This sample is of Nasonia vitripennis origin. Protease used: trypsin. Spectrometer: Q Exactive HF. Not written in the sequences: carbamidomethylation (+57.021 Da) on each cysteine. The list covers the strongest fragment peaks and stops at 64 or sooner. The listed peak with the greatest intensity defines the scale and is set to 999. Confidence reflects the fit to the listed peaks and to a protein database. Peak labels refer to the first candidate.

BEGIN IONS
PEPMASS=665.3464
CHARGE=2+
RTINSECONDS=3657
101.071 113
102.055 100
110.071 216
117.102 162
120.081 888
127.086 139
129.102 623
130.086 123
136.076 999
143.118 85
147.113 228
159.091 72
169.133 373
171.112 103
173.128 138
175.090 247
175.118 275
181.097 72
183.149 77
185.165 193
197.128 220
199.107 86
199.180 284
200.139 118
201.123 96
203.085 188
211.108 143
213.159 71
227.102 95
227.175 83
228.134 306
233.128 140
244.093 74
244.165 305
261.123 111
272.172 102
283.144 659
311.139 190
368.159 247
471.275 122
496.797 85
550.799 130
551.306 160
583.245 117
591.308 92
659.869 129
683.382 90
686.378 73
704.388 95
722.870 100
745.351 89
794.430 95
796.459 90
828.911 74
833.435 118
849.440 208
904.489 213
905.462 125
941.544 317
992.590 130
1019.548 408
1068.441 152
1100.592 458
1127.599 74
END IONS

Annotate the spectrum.
136.076,Y immonium
120.081,F immonium
283.144,a2
129.102,y1-H2O
1019.548,y9
244.165,y2
368.159,b3
147.113,y1
849.440,y7
311.139,b2
130.086,y1-NH3
101.071,Q immonium
686.378,y6

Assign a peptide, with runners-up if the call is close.
FYGLYNQSLPK (prob. 99%)
Likely also present: VQPVAELSELSR [z=2] - y1 175.118, b2 228.134, y5 591.308, y6 704.388, y7 833.435, y10 1100.592